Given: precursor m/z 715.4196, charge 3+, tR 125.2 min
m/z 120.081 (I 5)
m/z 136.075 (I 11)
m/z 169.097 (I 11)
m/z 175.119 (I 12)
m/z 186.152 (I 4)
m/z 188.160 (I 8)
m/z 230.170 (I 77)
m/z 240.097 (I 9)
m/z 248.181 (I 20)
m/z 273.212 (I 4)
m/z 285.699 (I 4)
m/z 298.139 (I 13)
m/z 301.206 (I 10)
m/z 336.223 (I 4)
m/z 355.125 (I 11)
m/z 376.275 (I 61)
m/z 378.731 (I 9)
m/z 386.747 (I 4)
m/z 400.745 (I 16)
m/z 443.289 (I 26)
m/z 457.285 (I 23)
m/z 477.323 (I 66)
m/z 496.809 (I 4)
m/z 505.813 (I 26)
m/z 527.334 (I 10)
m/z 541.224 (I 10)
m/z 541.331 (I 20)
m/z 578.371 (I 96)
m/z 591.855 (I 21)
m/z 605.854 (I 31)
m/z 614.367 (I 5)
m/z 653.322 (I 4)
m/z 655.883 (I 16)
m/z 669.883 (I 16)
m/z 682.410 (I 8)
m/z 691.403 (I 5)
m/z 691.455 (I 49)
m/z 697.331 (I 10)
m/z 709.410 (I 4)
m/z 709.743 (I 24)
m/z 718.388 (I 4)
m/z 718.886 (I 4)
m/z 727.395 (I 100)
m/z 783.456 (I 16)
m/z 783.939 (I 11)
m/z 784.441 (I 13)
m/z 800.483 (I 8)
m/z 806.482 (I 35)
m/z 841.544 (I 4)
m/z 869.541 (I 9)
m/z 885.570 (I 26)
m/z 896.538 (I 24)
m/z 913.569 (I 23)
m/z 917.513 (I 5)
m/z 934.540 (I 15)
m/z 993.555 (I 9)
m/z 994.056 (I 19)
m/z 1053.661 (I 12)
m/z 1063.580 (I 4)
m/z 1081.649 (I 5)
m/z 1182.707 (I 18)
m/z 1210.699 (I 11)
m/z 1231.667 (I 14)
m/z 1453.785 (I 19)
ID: [TMT6plex]-ALRETLPAEQDLTTK[TMT6plex]
Reliability: 90%
Chemical formula: C88[13C]8H164N22[15N]2O30
Calculated mass: 2143.2254 Da
Cleavages seen: 12 of 14
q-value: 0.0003
From protein: Proteasome subunit alpha type-1 (PSMA1, P25786)
Position in protein: 194-208
Order taken from the database: L2-R3, E4-T5
Peak labels: 169.097 int. PA; 230.170 intact tag; 273.212 a1; 285.699 b3++; 298.139 int. PAE; 301.206 b1; 376.275 y1; 400.745 b5++; 457.285 b6++; 477.323 y2; 496.809 b7-H2O++; 505.813 b7++; 541.224 int. PAEQD; 541.331 b8++; 578.371 y3; 605.854 b9++; 669.883 b10++; 682.410 b4-NH3; 691.455 y4; 709.410 parent-H2O+++; 709.743 parent-NH3+++; 718.388 b11-H2O++; 718.886 b11-NH3++; 727.395 b11++; 783.456 b5-NH3; 783.939 b12++; 784.441 b12++ iso1; 800.483 b5; 806.482 y5; 885.570 a6; 896.538 b6-NH3; 913.569 b6; 917.513 y6-NH3; 934.540 y6; 1053.661 a8; 1063.580 y7; 1081.649 b8; 1182.707 a9; 1210.699 b9; 1231.667 y9; 1453.785 b11

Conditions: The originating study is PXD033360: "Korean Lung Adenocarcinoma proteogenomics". The specimen is from Homo sapiens. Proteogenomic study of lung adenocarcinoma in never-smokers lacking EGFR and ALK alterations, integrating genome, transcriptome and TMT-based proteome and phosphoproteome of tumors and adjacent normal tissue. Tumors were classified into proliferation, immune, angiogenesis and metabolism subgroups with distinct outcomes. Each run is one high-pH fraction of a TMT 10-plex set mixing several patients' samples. The sample: material: lung tissue; clinical group: never-smoker lung adenocarcinoma without EGFR or ALK alteration; extract: tryptic peptides, high-pH reversed-phase fraction, global proteome; fraction: 10. Protease for the digest: trypsin. Acquired on Q Exactive with HCD.